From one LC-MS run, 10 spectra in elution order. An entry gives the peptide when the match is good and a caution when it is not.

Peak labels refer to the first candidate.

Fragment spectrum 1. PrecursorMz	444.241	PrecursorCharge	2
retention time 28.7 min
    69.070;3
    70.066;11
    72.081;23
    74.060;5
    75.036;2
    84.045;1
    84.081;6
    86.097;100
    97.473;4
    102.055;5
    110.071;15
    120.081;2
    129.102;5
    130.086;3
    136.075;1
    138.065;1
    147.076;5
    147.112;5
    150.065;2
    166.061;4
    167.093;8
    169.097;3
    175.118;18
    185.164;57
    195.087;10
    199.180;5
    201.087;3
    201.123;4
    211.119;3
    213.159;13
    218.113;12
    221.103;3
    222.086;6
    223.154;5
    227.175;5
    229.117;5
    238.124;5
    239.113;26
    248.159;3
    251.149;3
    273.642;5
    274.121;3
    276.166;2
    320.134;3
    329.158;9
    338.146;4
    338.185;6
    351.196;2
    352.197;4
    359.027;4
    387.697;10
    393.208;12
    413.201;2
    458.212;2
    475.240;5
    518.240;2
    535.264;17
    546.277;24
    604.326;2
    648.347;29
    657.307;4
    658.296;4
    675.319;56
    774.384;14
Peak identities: 175.118 y1 +R, 338.185 y2 +Y, 475.240 y3 +H, 546.277 y4 +A, 273.642 y4^2+, 675.319 y5 +E, 774.384 y6 +V, 387.697 y6^2+, 213.159 b2 +IV, 458.212 y3-17, 657.307 y5-18, 658.296 y5-17, 329.158 y5-18^2+, 185.164 a2, 201.087 int. EA, 201.123 int. VE-28, 229.117 int. VE, 320.134 int. EAH-18, 338.146 int. EAH, 72.081 immonium V, 84.045 immonium E-18, 86.097 immonium L/I, 102.055 immonium E, 110.071 immonium H, 136.075 immonium Y
Putative peptide: IVEAHYR
ID confidence: confident
Elemental formula: C40H62N12O11 | Share of listed intensity explained: 63% | Peptide ends: one end was not made by the enzyme

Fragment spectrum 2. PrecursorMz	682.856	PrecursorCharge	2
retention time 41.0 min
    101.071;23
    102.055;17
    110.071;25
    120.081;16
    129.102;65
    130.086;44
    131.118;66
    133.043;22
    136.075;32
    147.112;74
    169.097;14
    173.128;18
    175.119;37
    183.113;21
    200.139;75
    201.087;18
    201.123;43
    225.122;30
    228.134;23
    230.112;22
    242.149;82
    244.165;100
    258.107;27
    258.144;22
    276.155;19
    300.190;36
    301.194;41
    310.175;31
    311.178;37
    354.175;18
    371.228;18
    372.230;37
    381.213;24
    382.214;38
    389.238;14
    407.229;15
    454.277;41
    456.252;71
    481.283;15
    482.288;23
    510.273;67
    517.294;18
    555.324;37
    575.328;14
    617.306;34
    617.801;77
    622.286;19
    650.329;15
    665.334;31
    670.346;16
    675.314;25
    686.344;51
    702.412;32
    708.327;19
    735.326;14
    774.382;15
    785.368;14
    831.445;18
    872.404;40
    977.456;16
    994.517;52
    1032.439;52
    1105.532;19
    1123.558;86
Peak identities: 147.112 y1 +K, 276.155 y2 +E, 389.238 y3 +L, 517.294 y4 +Q, 702.412 y5 +K(+57.02), 994.517 y7 +YE, 1123.558 y8 +E, 242.149 b2 +IQ, 129.102 y1-18, 130.086 y1-17, 258.144 y2-18, 371.228 y3-18, 407.229 y6-18^2+, 617.306 y9-18^2+, 617.801 y9-17^2+, 225.122 b2-17, 101.071 immonium Q, 102.055 immonium E, 136.075 immonium Y
Putative peptide: IQEYEK(+57.02)QLEK
ID confidence: likely

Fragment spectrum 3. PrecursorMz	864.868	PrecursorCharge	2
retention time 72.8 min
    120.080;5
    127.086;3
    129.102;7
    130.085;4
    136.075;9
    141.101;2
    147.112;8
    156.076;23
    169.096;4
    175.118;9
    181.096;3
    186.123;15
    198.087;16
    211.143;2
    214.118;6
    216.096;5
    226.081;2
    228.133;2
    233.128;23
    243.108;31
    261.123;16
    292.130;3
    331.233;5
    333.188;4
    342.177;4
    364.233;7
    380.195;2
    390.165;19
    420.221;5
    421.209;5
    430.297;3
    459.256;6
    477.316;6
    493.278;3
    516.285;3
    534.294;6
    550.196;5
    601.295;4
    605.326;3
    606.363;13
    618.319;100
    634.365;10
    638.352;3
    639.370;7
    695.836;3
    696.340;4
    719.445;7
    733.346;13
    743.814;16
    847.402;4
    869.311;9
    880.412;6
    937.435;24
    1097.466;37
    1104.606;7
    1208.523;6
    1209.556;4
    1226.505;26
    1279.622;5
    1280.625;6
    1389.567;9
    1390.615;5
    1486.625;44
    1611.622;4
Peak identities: 175.118 y1 +R, 333.188 y3 +SA, 420.221 y4 +S, 618.319 y6 +PT, 733.346 y7 +D, 880.412 y8 +F, 937.435 y9 +G, 1097.466 y10 +C(+57.02), 1226.505 y11 +E, 1389.567 y12 +Y, 1486.625 y13 +P, 743.814 y13^2+, 243.108 b2 +(+57.02)-AN, 601.295 y6-17, 226.081 b2-17, 233.128 int. PY-28, 261.123 int. PY, 390.165 int. PYE, 550.196 int. PYEC(+57.02), 120.080 immonium F, 136.075 immonium Y
Putative peptide: (+57.02)-ANPYEC(+57.02)GFDPTSSAR
ID confidence: likely

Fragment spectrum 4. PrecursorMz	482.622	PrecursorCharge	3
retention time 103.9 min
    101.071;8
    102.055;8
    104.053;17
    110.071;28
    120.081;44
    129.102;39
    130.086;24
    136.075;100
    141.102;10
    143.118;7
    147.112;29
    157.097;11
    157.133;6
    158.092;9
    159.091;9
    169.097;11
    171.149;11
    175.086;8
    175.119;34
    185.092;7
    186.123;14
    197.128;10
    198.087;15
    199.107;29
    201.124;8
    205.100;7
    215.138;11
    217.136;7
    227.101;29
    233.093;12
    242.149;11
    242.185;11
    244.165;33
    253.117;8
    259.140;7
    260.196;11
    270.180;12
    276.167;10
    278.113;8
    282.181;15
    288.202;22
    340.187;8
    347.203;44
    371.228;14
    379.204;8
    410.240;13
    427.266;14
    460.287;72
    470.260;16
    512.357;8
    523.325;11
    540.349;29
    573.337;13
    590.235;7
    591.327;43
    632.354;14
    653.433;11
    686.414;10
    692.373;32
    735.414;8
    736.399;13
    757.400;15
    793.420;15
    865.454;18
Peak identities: 175.119 y1 +R, 276.167 y2 +T, 347.203 y3 +A, 460.287 y4 +L, 591.327 y5 +M, 692.373 y6 +T, 793.420 y7 +T, 427.266 b4, 540.349 b5 +I, 653.433 b6 +L, 158.092 y1-17, 259.140 y2-17, 282.181 b2-17, 141.102 b2-18^2+, 410.240 b4-17, 523.325 b5-17, 143.118 a1, 512.357 a5, 242.149 int. GAI, 104.053 immonium M
Putative peptide: (+57.02)-LKGAILTTMLATR
ID confidence: possible
Other candidates: LK(+57.02)GAILTTMLATR [unlikely]
These differ only in where the modification sits.

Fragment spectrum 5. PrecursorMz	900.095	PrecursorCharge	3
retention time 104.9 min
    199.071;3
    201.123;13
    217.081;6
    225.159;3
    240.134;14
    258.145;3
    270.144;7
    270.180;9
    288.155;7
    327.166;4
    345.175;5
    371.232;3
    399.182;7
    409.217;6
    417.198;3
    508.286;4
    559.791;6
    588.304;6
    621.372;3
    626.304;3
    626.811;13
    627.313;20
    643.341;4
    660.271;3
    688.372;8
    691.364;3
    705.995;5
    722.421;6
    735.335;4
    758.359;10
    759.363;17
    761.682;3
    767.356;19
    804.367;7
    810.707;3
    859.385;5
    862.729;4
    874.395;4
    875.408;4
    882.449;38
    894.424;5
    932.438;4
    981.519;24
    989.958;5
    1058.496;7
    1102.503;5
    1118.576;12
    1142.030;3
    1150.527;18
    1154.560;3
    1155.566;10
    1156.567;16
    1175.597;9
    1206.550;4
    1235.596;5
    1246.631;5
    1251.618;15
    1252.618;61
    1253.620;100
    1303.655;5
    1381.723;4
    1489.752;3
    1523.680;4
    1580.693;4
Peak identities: 409.217 y3 +SFR, 508.286 y4 +V, 621.372 y5 +I, 722.421 y6 +T, 882.449 y7 +C(+57.02), 981.519 y8 +V, 1175.597 y9 +H(+57.02), 588.304 y9^2+, 1303.655 y10 +Q, 1489.752 y12 +SV, 932.438 y15^2+ +DC(+57.02)V, 989.958 y16^2+ +D, 1058.496 y17^2+ +H, 1150.527 y19^2+ +PS, 270.180 b3 +LGV, 1523.680 b14, 859.385 b15^2+ +H(+57.02), 1142.030 y19-17^2+, 1206.550 y20-17^2+, 894.424 precursor-17^3+
Putative peptide: LGVEPSHDDC(+57.02)VSVQH(+57.02)VC(+57.02)TIVSFR
ID confidence: likely

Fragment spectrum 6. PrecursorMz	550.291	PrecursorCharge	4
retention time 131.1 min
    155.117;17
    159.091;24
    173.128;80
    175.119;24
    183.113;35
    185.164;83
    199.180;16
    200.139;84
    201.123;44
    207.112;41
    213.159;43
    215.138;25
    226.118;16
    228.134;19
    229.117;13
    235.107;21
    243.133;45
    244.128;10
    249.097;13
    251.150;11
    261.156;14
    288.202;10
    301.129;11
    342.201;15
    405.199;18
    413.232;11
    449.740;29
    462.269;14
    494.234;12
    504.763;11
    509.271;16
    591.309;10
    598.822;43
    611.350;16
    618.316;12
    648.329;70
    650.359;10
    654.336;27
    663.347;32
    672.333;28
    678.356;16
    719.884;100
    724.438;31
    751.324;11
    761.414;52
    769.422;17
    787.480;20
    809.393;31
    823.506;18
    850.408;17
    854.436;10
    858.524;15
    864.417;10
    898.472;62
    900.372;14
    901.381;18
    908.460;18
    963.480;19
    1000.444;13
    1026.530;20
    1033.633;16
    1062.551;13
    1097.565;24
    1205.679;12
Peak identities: 261.156 y2 +NK, 509.271 y4 +TF, 672.333 y5 +Y, 809.393 y6 +H, 405.199 y6^2+, 908.460 y7 +V, 228.134 b2 +NL, 244.128 y2-17, 200.139 a2
Putative peptide: NLVEQHIQDIVVHYTFNK with an M+1 precursor
ID confidence: likely

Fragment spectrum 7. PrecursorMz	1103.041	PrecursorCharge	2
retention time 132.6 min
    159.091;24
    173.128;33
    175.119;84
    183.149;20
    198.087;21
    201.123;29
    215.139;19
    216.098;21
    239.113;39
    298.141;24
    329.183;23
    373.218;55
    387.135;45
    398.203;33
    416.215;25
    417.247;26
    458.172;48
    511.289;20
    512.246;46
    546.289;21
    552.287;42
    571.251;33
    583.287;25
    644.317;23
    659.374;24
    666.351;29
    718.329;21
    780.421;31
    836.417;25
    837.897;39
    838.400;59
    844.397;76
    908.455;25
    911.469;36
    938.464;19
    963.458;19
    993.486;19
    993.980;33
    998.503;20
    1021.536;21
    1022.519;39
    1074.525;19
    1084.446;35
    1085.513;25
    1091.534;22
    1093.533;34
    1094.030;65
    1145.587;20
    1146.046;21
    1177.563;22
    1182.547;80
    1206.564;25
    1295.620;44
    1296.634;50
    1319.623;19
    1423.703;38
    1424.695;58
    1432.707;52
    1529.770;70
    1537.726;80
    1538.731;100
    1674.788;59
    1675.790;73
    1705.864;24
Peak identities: 175.119 y1 +R, 417.247 y3 +IE, 546.289 y4 +E, 659.374 y5 +I, 1022.519 y8 +SFE, 1182.547 y9 +C(+57.02), 1295.620 y10 +I, 1423.703 y11 +Q, 1537.726 y12 +N, 1674.788 y13 +H, 837.897 y13^2+, 201.123 b2 +SI, 329.183 b3 +Q, 416.215 b4 +S, 666.351 b6 +LH, 908.455 b8 +NQ, 1021.536 b9 +I, 993.486 y16-17^2+, 398.203 b4-18, 511.289 b5-18, 173.128 a2, 1093.533 precursor-17^2+, 838.400 y13^2+ 13C, 993.980 y16-17^2+ 13C, 1094.030 precursor-17^2+ 13C, 1296.634 y10 13C, 1424.695 y11 13C, 1538.731 y12 13C, 1675.790 y13 13C
Putative peptide: SIQSLHNQIC(+57.02)SFEIEIER with an M+2 precursor
ID confidence: confident
Elemental formula: C94H151N27O32S | Share of listed intensity explained: 54%

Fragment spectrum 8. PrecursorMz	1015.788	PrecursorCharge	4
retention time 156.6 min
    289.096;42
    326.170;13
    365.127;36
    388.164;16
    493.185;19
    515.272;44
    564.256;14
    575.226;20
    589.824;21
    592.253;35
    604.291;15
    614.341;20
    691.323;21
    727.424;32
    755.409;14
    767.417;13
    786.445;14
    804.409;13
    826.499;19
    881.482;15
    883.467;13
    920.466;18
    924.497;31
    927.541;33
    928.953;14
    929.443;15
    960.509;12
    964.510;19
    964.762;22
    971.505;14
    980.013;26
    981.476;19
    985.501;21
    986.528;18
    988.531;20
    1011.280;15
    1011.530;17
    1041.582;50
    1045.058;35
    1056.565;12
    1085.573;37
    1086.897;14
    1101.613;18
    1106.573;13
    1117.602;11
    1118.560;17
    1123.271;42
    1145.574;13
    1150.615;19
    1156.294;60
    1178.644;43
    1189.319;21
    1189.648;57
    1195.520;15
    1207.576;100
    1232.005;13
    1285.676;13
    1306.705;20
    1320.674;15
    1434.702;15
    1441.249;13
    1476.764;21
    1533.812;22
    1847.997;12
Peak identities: 515.272 y4, 614.341 y5 +V, 727.424 y6 +L, 826.499 y7 +V, 927.541 y8 +T, 1041.582 y9 +N, 1178.644 y10 +H, 589.824 y10^2+, 1306.705 y11 +Q, 1533.812 y14 +GGL, 767.417 y14^2+, 1847.997 y18, 924.497 y18^2+, 988.531 y19^2+ +Q, 1045.058 y20^2+ +I, 1101.613 y21^2+ +L, 1056.565 y30^3+, 1085.573 y31^3+ +S, 1123.271 y32^3+ +I, 1156.294 y33^3+ +V, 1189.319 y34^3+ +V, 1232.005 y35^3+ +Q, 365.127 b3 +GFC(+57.02), 493.185 b4 +Q, 592.253 b5 +V, 691.323 b6 +V, 804.409 b7 +I, 928.953 b17^2+, 985.501 b18^2+ +L, 980.013 y19-17^2+, 575.226 b5-17, 564.256 a5, 289.096 int. C(+57.02)Q, 388.164 int. C(+57.02)QV, 1189.648 y34^3+ 13C
Putative peptide: GFC(+57.02)QVVISSNLRDGVSHLIQSGGLGGLQHNTVLVGWPR with an M+2 precursor
ID confidence: confident
Elemental formula: C178H285N55O52S | Share of listed intensity explained: 64%

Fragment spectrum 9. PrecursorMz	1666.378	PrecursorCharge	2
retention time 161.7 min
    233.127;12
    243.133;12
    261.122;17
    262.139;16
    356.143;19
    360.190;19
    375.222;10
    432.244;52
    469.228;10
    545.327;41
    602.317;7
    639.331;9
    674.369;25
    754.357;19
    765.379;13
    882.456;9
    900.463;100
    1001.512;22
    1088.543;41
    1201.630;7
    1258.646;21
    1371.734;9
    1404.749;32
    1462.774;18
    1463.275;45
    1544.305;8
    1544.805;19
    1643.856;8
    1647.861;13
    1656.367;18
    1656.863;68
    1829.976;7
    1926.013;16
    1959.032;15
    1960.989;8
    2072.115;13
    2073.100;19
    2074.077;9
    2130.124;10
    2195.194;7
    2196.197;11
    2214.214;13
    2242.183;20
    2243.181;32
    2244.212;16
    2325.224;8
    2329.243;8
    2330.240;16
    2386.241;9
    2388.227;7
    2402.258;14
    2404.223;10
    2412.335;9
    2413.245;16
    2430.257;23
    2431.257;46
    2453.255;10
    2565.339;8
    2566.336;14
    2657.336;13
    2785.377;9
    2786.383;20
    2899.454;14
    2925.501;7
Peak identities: 262.139 y2 +DK, 375.222 y3 +L, 432.244 y4 +G, 545.327 y5 +L, 674.369 y6 +E, 900.463 y8 +PE, 1001.512 y9 +T, 1088.543 y10 +S, 1201.630 y11 +I, 1258.646 y12 +G, 1371.734 y13 +L, 2196.197 y20, 2325.224 y21 +E, 2453.255 y22 +Q, 2566.336 y23 +I, 2925.501 y26 +PYV, 1463.275 y26^2+, 1544.805 y27^2+ +Y, 243.133 b2 +EI, 765.379 b6, 1404.749 b11, 2073.100 b17, 2130.124 b18 +G, 2243.181 b19 +I, 2330.240 b20 +S, 2431.257 b21 +T, 2657.336 b23 +PE, 2786.383 b24 +E, 2899.454 b25 +L, 882.456 y8-18, 2413.245 b21-18, 1656.863 precursor-18^2+, 233.127 int. YP-28, 261.122 int. YP, 356.143 int. PEE, 360.190 int. PYV, 469.228 int. PEEL, 639.331 int. PEELGL
Putative peptide: EIYPYVIQELRPTLN(+0.98)ELGISTPEELGLDK with an M+1 precursor
ID confidence: likely
Other candidates: EIYPYVIQELRPTLNELGISTPEELGLDK with an M+2 precursor [unlikely]
Deamidation and a 13C precursor both add about 1 Da.

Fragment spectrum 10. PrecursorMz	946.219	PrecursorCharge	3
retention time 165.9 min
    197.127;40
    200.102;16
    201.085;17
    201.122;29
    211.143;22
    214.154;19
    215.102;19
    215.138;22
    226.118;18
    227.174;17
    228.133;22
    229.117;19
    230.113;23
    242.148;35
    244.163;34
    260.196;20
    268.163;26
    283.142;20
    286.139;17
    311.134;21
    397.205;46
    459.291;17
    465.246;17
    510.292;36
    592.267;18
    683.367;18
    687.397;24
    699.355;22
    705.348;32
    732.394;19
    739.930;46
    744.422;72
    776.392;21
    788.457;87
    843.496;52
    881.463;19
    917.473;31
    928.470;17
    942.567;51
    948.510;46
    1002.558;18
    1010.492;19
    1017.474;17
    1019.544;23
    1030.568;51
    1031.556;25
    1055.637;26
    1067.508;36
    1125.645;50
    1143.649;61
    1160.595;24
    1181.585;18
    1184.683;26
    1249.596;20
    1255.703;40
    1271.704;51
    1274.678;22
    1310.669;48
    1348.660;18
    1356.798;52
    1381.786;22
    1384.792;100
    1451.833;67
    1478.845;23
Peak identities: 260.196 y2 +IK, 459.291 y4 +AQ, 687.397 y6 +DI, 744.422 y7 +G, 843.496 y8 +V, 942.567 y9 +V, 1055.637 y10 +I, 1184.683 y11 +E, 1255.703 y12 +A, 1451.833 y14 +PV, 732.394 b6, 917.473 b8 +GQ, 1030.568 b9 +L, 1143.649 b10 +I, 1271.704 b11 +Q, 1384.792 b12 +L, 1125.645 b10-18, 1356.798 a12, 268.163 int. PVA, 286.139 int. GDI, 397.205 int. PVAE, 510.292 int. PVAEI
Putative peptide: FSIIRN(+0.98)GQLIQLPVAEIVVGDIAQIK with an M+1 precursor
ID confidence: probable
Elemental formula: C130H219N33O37 | Share of listed intensity explained: 47%

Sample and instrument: This one is from Mus musculus. The digestion used trypsin. Instrument: Q Exactive Plus, HCD.